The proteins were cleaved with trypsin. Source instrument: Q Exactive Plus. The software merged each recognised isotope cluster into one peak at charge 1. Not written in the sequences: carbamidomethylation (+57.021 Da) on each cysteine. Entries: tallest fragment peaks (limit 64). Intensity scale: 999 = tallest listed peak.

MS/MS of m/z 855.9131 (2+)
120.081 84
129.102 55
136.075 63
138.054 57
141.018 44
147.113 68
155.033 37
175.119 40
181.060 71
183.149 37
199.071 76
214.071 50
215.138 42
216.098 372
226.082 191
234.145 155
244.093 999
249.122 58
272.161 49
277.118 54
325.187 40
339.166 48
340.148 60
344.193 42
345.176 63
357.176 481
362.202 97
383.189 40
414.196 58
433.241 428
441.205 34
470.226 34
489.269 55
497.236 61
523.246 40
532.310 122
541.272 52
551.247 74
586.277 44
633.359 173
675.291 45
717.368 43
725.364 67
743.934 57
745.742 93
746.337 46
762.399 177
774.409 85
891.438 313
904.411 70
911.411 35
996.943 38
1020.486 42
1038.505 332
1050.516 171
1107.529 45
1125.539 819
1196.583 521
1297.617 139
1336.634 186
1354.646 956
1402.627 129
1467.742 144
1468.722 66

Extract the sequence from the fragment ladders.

Precursor: m/z 855.9131; charge: 2+; neutral mass: 1709.812 Da.

y series, C-terminal residue first, counted from water plus a proton (19.018):
y1 147.113: +128.095 = K
y2 234.145: +87.032 = S
y3 362.202: +128.057 = Q
y4 433.241: +71.039 = A
y5 532.310: +99.069 = V
y6 633.359: +101.049 = T
y7 762.399: +129.040 = E
y8 891.438: +129.039 = E
y9 1038.505: +147.067 = F
y10 1125.539: +87.034 = S
y11 1196.583: +71.044 = A
y12 1297.617: +101.034 = T
y13 1354.646: +57.029 = G
y14 1467.742: +113.096 = L/I
How far from the last y ion to MH+? 243.08 = a gap, perhaps D + Q, or E + N

b series, read from the N-terminus, starting from a proton (1.007):
b2 244.093: +243.086 = a gap, perhaps D + Q, or E + N, or G + W
b3 357.176: +113.083 = L/I
b4 414.196: +57.020 = G
b6 586.277: +172.081 = a gap, perhaps A + T

So far the sequence reads <243.086>LGTASFEETVAQSK, with masses in place of the unread parts. I and L are not distinguished.

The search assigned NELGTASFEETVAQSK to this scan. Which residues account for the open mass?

Gap 243.086 -> NE (243.086)
Its calculated mass is 1709.811 Da, and the precursor gives 1709.812.

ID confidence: 0.99
Assigned peaks: y(1) = 147.11; y(2) = 234.15; y(3) = 362.20; y(4) = 433.24; y(5) = 532.31; y(6) = 633.36; y(7) = 762.40; y(8) = 891.44; y(9) = 1038.51; y(10) = 1125.54; y(11) = 1196.58; y(12) = 1297.62; y(13) = 1354.65; y(14) = 1467.74; b(2) = 244.09; b(3) = 357.18; b(4) = 414.20; b(6) = 586.28; y(1)-H2O = 129.10; y(3)-H2O = 344.19; y(3)-NH3 = 345.18; y(9)-H2O = 1020.49; y(10)-H2O = 1107.53; y(13)-H2O = 1336.63; y(14)-H2O++ = 725.36; b(2)-H2O = 226.08; b(3)-H2O = 339.17; b(3)-NH3 = 340.15; b(5)-H2O = 497.24; a(2) = 216.10; FE-CO internal = 249.12; LGT internal = 272.16; FE internal = 277.12; imm F = 120.08